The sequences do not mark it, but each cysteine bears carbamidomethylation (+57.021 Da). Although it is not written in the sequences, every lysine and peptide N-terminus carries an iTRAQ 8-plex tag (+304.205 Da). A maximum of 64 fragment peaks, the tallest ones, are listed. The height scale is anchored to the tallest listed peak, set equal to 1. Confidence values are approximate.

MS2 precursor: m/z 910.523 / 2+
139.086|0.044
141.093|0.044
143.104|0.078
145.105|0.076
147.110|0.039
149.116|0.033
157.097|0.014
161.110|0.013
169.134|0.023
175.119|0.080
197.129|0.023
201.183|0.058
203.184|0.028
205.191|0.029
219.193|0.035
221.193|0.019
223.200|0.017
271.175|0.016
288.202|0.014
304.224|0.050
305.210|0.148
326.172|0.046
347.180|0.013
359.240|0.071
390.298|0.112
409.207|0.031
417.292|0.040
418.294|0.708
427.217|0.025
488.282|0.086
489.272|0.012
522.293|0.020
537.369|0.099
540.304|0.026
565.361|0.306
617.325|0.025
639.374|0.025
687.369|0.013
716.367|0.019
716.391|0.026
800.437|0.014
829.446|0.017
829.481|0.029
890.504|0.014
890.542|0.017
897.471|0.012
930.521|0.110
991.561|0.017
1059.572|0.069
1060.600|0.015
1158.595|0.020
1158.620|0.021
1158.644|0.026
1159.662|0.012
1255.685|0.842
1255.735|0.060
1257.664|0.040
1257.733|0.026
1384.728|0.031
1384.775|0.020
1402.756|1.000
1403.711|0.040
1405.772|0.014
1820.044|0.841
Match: IFPVETLVEEAIR - 99%
Modified residues: only the fixed ones
Formula: C77[13C]7H138N19[15N]O24
Calculated monoisotopic mass: 1819.0398 Da
Matched intensity: 82%
Bonds covered: 12 of 12
Species: Felis catus
Order not shown by the fragments: none
Peak annotations:
139.086|0.044 "?"
141.093|0.044 "?"
143.104|0.078 "?"
145.105|0.076 "?"
147.110|0.039 "?"
149.116|0.033 "?"
157.097|0.014 "?"
161.110|0.013 "?"
169.134|0.023 "internal PV-CO"
175.119|0.080 "y1"
197.129|0.023 "internal PV"
201.183|0.058 "?"
203.184|0.028 "?"
205.191|0.029 "?"
219.193|0.035 "?"
221.193|0.019 "?"
223.200|0.017 "?"
271.175|0.016 "y2-NH3"
288.202|0.014 "y2"
304.224|0.050 "?"
305.210|0.148 "intact tag"
326.172|0.046 "internal PVE"
347.180|0.013 "?"
359.240|0.071 "y3"
390.298|0.112 "a1"
409.207|0.031 "?"
417.292|0.040 "?"
418.294|0.708 "b1"
427.217|0.025 "internal PVET"
488.282|0.086 "y4"
489.272|0.012 "?"
522.293|0.020 "?"
537.369|0.099 "a2"
540.304|0.026 "internal PVETL"
565.361|0.306 "b2"
617.325|0.025 "y5"
639.374|0.025 "internal PVETLV"
687.369|0.013 "?"
716.367|0.019 "?"
716.391|0.026 "y6"
800.437|0.014 "?"
829.446|0.017 "?"
829.481|0.029 "y7"
890.504|0.014 "?"
890.542|0.017 "b5"
897.471|0.012 "?"
930.521|0.110 "y8"
991.561|0.017 "b6"
1059.572|0.069 "y9"
1060.600|0.015 "?"
1158.595|0.020 "?"
1158.620|0.021 "?"
1158.644|0.026 "y10"
1159.662|0.012 "?"
1255.685|0.842 "y11"
1255.735|0.060 "?"
1257.664|0.040 "?"
1257.733|0.026 "?"
1384.728|0.031 "y12-H2O"
1384.775|0.020 "?"
1402.756|1.000 "y12"
1403.711|0.040 "?"
1405.772|0.014 "?"
1820.044|0.841 "precursor"

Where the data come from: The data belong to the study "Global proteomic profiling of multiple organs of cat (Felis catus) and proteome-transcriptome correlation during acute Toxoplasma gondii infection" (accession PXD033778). Organism of origin: Felis catus. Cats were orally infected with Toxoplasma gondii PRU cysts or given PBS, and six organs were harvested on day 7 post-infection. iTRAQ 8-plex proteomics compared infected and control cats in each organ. The protease used was trypsin. Run on TripleTOF 5600.